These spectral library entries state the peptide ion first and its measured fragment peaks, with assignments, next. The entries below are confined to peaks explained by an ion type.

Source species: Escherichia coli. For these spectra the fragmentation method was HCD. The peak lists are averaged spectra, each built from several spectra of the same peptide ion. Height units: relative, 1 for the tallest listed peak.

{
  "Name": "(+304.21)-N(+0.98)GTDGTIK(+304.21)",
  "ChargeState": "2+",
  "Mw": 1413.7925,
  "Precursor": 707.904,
  "peaks": [[305.211,0.33,"tag ion"],[420.239,1.00,"b1+"],[451.318,0.89,"y1+"],[477.261,0.07,"b2+"],[564.401,0.10,"y2+"],[693.336,0.22,"b4+"],[698.894,0.09,"precursor-H2O++"],[722.474,0.20,"y4+"],[750.361,0.04,"b5+"],[833.392,0.13,"b6-H2O+"],[851.404,0.10,"b6+"],[946.477,0.06,"b7-H2O+"],[964.493,0.09,"b7+"],[995.565,0.23,"y7+"]]
}
Assignment confidence: confident, 99%

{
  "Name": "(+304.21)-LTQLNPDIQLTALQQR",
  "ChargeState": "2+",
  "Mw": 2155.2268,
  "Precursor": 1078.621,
  "peaks": [[101.072,0.11,"Q immonium"],[158.094,0.08,"y1-NH3+"],[175.120,0.33,"y1+"],[213.090,0.09,"int PD"],[230.116,0.07,"int TQ"],[242.153,0.08,"int QL"],[286.154,0.08,"y2-NH3+"],[303.182,0.08,"y2+"],[305.213,0.34,"tag ion"],[390.303,0.24,"a1+"],[418.298,1.00,"b1+"],[431.243,0.12,"y3+"],[501.337,0.18,"b2-H2O+"],[519.348,0.24,"b2+"],[615.369,0.11,"y5+"],[619.415,0.08,"a3+"],[629.397,0.11,"b3-H2O+"],[716.407,0.12,"y6+"],[732.492,0.11,"a4+"],[760.491,0.27,"b4+"],[829.501,0.13,"y7+"],[846.544,0.08,"a5+"],[874.535,0.46,"b5+"],[957.558,0.11,"y8+"],[1070.127,0.10,"precursor-NH3++"],[1070.639,0.63,"y9+"],[1282.726,0.62,"y11+"],[1396.773,0.27,"y12+"],[1509.848,0.16,"y13+"],[1510.857,0.17,"y13+ M+1"],[1637.908,0.09,"y14+"],[1638.914,0.13,"y14+ M+1"],[1721.931,0.07,"y15-NH3+"],[1738.962,0.30,"y15+"],[1739.965,0.38,"y15+ M+1"]]
}
Assignment confidence: confident, 99%

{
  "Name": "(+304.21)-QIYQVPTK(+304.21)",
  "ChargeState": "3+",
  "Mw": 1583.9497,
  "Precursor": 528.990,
  "peaks": [[101.072,0.24,"Q immonium"],[136.076,1.00,"Y immonium"],[305.211,0.20,"tag ion"],[325.213,0.17,"y3++"],[405.275,0.05,"a1+"],[433.271,0.79,"b1+"],[451.318,0.44,"y1+"],[518.365,0.09,"a2+"],[546.355,0.56,"b2+"],[552.365,0.22,"y2+"],[649.420,0.43,"y3+"],[681.429,0.05,"a3+"],[709.421,0.21,"b3+"],[809.485,0.06,"a4+"],[837.479,0.26,"b4+"]]
}
Assignment confidence: confident, 99%

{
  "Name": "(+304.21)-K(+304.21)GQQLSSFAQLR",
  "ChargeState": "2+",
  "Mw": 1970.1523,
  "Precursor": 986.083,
  "peaks": [[158.094,0.11,"y1-NH3+"],[175.120,0.46,"y1+"],[271.178,0.08,"y2-NH3+"],[288.207,0.07,"y2+"],[305.212,0.22,"tag ion"],[487.306,0.08,"y4+"],[634.380,0.08,"y5+"],[709.522,0.07,"a1+"],[721.411,0.06,"y6+"],[737.512,0.33,"b1+"],[778.466,0.06,"b9++"],[808.439,0.15,"y7+"],[842.490,0.10,"b10++"],[921.521,0.09,"y8+"],[922.578,0.06,"b3+"],[977.082,0.08,"precursor-H2O++"],[977.584,0.16,"precursor-NH3++"],[1049.579,0.10,"y9+"],[1050.656,0.08,"b4+"],[1177.634,0.07,"y10+"],[1234.665,0.57,"y11+"],[1666.971,1.00,"b10-NH3+"]]
}
Assignment confidence: confident, 99%